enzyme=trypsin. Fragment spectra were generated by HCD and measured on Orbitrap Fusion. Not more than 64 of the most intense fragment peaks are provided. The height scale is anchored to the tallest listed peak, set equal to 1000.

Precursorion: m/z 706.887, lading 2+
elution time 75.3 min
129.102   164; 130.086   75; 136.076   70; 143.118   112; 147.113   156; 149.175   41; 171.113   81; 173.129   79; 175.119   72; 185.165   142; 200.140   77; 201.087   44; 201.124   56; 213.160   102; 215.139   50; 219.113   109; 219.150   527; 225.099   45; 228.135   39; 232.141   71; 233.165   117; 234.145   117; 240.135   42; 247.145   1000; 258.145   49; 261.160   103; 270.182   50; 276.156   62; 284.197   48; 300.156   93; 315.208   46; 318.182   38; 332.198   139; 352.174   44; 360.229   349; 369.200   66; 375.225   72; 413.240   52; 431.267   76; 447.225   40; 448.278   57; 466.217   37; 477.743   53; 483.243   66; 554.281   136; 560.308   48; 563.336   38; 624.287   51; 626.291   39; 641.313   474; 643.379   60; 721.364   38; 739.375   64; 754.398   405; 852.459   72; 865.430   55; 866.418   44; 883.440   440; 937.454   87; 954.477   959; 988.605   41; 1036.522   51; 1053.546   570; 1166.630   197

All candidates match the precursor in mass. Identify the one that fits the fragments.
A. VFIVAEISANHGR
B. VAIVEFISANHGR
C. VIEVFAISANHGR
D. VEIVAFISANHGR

A; VFIVAEISANHGR. Matched b and y ions by option: 14 for A, 9 for B, 8 for C and 7 for D.

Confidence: 0.99
Labelled peaks: 143.12 [internal VA-CO]; 171.11 [internal VA]; 173.13 [internal IS-CO]; 175.12 [y1]; 185.17 [internal IV-CO]; 201.09 [internal AE]; 201.12 [internal IS]; 213.16 [internal IV]; 219.15 [a2]; 232.14 [y2]; 233.17 [internal FI-CO]; 247.15 [b2]; 261.16 [internal FI]; 284.20 [internal IVA]; 300.16 [internal VAE]; 352.17 [y3-NH3]; 360.23 [b3]; 369.20 [y3]; 413.24 [internal IVAE]; 431.27 [internal FIVA]; 466.22 [y4-NH3]; 477.74 [y9^2]; 483.24 [y4]; 554.28 [y5]; 624.29 [y6-NH3]; 641.31 [y6]; 754.40 [y7]; 865.43 [y8-H2O]; 866.42 [y8-NH3]; 883.44 [y8]; 937.45 [y9-NH3]; 954.48 [y9]; 1036.52 [y10-NH3]; 1053.55 [y10]; 1166.63 [y11]